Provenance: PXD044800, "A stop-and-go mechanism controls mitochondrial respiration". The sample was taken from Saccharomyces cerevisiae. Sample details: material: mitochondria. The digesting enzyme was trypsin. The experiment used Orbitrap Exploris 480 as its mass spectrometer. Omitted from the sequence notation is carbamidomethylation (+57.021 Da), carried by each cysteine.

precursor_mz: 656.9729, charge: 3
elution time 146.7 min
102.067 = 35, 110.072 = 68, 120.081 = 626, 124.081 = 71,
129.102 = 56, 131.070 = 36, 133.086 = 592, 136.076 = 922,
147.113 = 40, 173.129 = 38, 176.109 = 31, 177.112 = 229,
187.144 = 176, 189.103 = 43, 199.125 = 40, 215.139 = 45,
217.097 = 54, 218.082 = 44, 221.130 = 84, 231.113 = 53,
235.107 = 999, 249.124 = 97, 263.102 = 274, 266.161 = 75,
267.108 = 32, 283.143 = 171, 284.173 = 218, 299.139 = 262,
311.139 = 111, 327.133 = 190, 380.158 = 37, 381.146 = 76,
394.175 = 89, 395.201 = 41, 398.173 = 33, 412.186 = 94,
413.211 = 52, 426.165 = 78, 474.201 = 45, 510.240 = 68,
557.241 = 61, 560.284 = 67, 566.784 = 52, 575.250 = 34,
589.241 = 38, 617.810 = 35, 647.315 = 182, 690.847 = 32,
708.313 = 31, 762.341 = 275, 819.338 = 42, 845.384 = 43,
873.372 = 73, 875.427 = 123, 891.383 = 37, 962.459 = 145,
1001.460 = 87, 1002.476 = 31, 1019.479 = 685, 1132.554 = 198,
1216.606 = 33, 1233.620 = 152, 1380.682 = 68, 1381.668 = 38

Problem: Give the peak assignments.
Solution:
147.113	y1 +K
284.173	y2 +H
413.211	y3 +E
560.284	y4 +F
647.315	y5 +S
762.341	y6 +D
875.427	y7 +I
962.459	y8 +S
1019.479	y9 +G
510.240	y9++
1132.554	y10 +I
566.784	y10++
1233.620	y11 +T
1380.682	y12 +F
690.847	y12++
263.102	b2 +N[Deamidated]F
426.165	b3 +Y
129.102	y1-H2O
266.161	y2-H2O
395.201	y3-H2O
1001.460	y9-H2O
845.384	y14-NH3++
819.338	b6-H2O
235.107	a2
398.173	a3
187.144	int. TI-CO
215.139	int. TI
221.130	int. FT-CO
231.113	int. FT-H2O
249.124	int. FT
267.108	int. EH
283.143	int. FY-CO
299.139	int. YY-CO
311.139	int. FY
327.133	int. YY
394.175	int. YFT-H2O
412.186	int. YFT
474.201	int. FYY
575.250	int. YYFT
110.072	imm H
120.081	imm F
136.076	imm Y

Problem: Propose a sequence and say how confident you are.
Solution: N[Deamidated]FYYFTIGSIDSFEHK, probability 0.98

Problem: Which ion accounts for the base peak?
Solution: At m/z 235.107: a2, corresponding to the first 2 residues (NF), charge 1+, minus CO.

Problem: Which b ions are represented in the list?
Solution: b2 and b3.